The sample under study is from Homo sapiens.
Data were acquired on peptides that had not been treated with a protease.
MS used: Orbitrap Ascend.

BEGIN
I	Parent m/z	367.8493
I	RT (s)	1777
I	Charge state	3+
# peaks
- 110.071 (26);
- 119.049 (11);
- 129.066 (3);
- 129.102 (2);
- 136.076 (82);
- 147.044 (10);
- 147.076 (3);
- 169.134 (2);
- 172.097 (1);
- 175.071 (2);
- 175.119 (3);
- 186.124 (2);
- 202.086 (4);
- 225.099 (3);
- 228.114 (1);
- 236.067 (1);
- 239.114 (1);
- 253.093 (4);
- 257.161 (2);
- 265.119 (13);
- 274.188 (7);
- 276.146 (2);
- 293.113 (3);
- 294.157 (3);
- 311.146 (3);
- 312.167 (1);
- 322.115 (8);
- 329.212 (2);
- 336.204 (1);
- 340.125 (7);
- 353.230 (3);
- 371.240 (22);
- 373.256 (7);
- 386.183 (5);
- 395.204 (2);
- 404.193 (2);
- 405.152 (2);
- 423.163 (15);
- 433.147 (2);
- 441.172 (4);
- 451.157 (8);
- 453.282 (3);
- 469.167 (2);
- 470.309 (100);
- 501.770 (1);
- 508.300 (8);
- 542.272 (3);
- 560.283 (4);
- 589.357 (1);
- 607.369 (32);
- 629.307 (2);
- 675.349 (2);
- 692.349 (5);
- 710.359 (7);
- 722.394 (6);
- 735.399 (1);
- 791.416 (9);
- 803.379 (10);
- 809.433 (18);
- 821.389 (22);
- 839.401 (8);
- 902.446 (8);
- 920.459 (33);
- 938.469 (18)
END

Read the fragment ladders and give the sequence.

In neutral form, the 3+ precursor at m/z 367.8493 has a mass of 1100.526 Da.

Take water plus a proton (19.018) as the start and read the y series from the C-terminus:
y2 274.188: +255.170 = a gap that could be R + V
y3 373.256: +99.068 = V
y4 470.309: +97.053 = P
y5 607.369: +137.060 = H
y6 722.394: +115.025 = D
y7 809.433: +87.039 = S
y8 938.469: +129.036 = E
From the final y ion to the whole peptide (MH+): 163.06 = Y

So far the sequence reads YESDHPV<gap 255.170>, with masses in place of the unread parts.

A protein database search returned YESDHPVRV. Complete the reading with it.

- RV: calculated 255.170, observed 255.170
The peptide's calculated mass is 1100.525 Da.

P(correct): 99%
What each peak is: Imm-H 110.071; Imm-Y 136.076; int. DH-CO 225.099; int. DH 253.093; y_2-NH3 257.161; a_2 265.119; y_2 274.188; b_2 293.113; int. SDH-H2O 322.115; int. SDH 340.125; int. PVR 353.230; y_3 373.256; y_4-NH3 453.282; int. ESDH 469.167; y_4 470.309; y_5 607.369; y_6 722.394; y_7-H2O 791.416; y_7 809.433; y_8-H2O 920.459; y_8 938.469